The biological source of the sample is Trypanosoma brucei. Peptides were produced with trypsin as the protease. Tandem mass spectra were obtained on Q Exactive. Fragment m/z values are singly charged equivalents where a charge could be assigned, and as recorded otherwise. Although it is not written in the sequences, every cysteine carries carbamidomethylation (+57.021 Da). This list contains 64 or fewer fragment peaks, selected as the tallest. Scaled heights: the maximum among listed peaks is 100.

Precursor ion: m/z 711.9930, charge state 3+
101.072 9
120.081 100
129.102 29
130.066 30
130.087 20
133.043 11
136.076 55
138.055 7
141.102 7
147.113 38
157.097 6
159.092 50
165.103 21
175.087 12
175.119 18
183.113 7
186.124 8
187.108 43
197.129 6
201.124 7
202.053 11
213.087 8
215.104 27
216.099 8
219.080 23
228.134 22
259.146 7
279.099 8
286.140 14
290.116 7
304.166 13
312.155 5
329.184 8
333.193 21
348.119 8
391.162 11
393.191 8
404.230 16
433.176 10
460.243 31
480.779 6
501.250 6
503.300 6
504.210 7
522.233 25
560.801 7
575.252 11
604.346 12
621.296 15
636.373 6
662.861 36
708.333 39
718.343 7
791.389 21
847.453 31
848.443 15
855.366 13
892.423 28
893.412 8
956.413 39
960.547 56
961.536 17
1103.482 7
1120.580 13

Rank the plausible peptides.
DVAM[Oxidation]AALTNQFTM[Oxidation]SVESMR (0.99)

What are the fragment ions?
{"101.072": "immonium Q", "120.081": "immonium F", "175.119": "y1", "187.108": "a2", "215.104": "b2", "286.140": "b3", "290.116": "internal AM[Oxidation]A", "329.184": "internal LTN", "393.191": "y3", "433.176": "b4", "504.210": "b5", "522.233": "y4", "575.252": "b6", "621.296": "y5", "708.333": "y6", "855.366": "y7", "892.423": "y8-64", "956.413": "y8", "1103.482": "y9"}

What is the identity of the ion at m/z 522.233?
The signal at m/z 522.233 corresponds to y4, namely the last 4 residues (ESMR), charge 1+.

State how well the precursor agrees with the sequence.
With a calculated m/z of 711.9920, the error comes to +1.5 ppm.

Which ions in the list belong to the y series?
y1, y3, y4, y5, y6, y7, y8 and y9.

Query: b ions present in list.
b2, b3, b4, b5 and b6.